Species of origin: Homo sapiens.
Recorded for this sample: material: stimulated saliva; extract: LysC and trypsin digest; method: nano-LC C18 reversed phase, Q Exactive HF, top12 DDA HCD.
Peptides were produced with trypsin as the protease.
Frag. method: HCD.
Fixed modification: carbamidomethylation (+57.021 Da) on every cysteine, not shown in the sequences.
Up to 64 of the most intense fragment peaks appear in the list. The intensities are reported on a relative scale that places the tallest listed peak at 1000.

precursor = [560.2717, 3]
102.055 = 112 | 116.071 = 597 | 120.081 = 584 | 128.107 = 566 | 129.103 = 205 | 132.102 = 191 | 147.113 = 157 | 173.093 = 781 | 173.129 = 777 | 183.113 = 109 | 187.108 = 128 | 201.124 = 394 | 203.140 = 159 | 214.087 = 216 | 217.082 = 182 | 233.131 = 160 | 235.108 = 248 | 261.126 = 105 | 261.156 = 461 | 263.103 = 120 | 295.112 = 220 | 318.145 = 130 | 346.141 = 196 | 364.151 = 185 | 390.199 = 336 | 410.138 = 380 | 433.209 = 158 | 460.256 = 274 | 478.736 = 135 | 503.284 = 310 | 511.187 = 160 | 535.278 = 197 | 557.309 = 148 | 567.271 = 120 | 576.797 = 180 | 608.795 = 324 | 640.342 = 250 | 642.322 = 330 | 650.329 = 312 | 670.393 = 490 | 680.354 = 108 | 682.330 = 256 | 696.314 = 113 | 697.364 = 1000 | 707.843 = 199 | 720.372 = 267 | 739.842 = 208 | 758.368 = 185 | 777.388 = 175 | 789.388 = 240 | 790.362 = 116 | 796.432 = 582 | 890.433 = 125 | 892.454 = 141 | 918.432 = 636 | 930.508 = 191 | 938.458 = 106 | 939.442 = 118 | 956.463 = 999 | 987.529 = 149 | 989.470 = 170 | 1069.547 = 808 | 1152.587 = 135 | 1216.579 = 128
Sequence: VTDFM[Oxidation]LCVGHLEGGK (99%)
Formula: C72H115N19O23S2; Matched intensity: 65%; Bond coverage: 13 of 14; Species: Homo sapiens; Order not fixed by the main ion series: none
Fragment assignments: y1 (147.11), y3 (261.16), y4 (390.20), y5 (503.28), y6 (640.34), y7 (697.36), y8 (796.43), y9 (956.46), y9²⁺ (478.74), y10 (1069.55), y10²⁺ (535.28), y11 (1216.58), y11²⁺ (608.80), y12²⁺ (682.33), y13²⁺ (739.84), y14²⁺ (790.36), b2 (201.12), y1-H2O (129.10), y2-NH3 (187.11), y9-H2O (938.46), y9-NH3 (939.44), y11-CH4SO (1152.59), y11-CH4SO²⁺ (576.80), y12-CH4SO²⁺ (650.33), y13-CH4SO²⁺ (707.84), y14-CH4SO²⁺ (758.37), b2-H2O (183.11), a2 (173.13), int(TD) (217.08), int(M[Oxidation]L-CO) (233.13), int(DF-CO) (235.11), int(M[Oxidation]L) (261.13), int(DF) (263.10), int(FM[Oxidation]) (295.11), int(TDF-H2O) (346.14), int(TDF) (364.15), int(DFM[Oxidation]) (410.14), int(TDFM[Oxidation]) (511.19), immonium E (102.06), immonium F (120.08)